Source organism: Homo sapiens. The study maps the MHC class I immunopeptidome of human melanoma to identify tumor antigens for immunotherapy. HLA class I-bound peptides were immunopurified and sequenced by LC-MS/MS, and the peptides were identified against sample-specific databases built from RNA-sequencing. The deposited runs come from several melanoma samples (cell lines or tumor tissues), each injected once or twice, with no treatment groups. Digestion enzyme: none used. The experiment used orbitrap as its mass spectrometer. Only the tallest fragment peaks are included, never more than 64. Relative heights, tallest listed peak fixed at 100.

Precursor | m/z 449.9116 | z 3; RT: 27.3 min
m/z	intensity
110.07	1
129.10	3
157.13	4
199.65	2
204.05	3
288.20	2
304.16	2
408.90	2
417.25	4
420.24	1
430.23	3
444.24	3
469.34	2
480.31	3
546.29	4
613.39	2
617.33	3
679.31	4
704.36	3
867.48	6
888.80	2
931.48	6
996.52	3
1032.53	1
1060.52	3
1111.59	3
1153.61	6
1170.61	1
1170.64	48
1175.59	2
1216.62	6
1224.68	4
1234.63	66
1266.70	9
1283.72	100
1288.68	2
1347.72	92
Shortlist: no peptide assigned
Neutral mass: 1346.713 Da